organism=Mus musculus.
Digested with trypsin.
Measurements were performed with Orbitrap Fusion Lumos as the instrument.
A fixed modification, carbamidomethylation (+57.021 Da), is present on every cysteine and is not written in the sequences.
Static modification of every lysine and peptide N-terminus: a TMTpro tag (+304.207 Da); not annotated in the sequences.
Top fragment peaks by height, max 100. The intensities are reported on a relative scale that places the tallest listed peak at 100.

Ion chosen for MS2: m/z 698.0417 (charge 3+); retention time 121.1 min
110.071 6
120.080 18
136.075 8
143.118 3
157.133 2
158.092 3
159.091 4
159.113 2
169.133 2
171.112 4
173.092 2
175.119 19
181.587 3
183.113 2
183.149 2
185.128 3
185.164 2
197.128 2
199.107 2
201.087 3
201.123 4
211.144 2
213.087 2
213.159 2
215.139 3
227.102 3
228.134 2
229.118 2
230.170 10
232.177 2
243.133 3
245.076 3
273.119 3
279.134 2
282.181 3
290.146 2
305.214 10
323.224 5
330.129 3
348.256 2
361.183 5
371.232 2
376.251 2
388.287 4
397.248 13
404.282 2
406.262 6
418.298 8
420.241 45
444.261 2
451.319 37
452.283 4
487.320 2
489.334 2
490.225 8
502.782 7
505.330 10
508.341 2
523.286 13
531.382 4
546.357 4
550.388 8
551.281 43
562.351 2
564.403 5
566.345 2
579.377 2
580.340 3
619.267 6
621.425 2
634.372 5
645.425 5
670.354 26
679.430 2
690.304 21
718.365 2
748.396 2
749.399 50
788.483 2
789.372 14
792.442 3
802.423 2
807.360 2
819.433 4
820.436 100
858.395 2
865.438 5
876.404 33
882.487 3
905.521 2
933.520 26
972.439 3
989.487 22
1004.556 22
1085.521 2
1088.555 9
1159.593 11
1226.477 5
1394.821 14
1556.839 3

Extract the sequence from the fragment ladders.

A neutral mass of 2091.103 Da follows from the precursor at m/z 698.0417 with charge 3+.

From a start of water plus a proton (19.018), the y ions read from the C-terminal end:
y1 175.119: +156.101 = R
y2 290.146: +115.027 = D
y3 361.183: +71.037 = A
y4 490.225: +129.042 = E
y5 619.267: +129.042 = E
y6 690.304: +71.037 = A
y7 789.372: +99.068 = V
y8 876.404: +87.032 = S
y9 989.487: +113.083 = L/I
y10 1088.555: +99.068 = V
y11 1159.593: +71.038 = A
The last y ion falls 932.52 short of MH+, which corresponds to residues not identified by this step

b fragments, read from the N-terminus, starting with one proton (1.007):
b1 406.262: +405.255 = T with the terminal +304.21
b2 505.330: +99.068 = V
b3 634.372: +129.042 = E
b4 749.399: +115.027 = D
b5 820.436: +71.037 = A
b6 933.520: +113.084 = L/I
b7 1004.556: +71.036 = A

Matched peptide: TVEDAIAVLSVAEEADR. Calculated mass: 2091.102 Da. Caveat: nothing in these steps tells L from I.

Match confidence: almost certain, 99%
Labelled peaks: int. AV-28 (143.118), int. AI-28 (157.133), y1-17 (158.092), int. AV (171.112), int. AE-28 (173.092), y1 (175.119), int. LS-18 (183.113), int. AI (185.128), int. VL-28 (185.164), int. AE (201.087), int. LS (201.123), int. VL (213.159), int. VE (229.118), int. ED (245.076), y2-17 (273.119), y2 (290.146), intact tag (305.214), int. AEE (330.129), y3 (361.183), b1 (406.262), b2-18 (487.320), y4 (490.225), b2 (505.330), y5 (619.267), b3 (634.372), y6 (690.304), b4 (749.399), y7 (789.372), a5 (792.442), b5-18 (802.423), b5 (820.436), y8-18 (858.395), y8 (876.404), a6 (905.521), b6 (933.520), y9 (989.487), b7 (1004.556), y10 (1088.555), y11 (1159.593)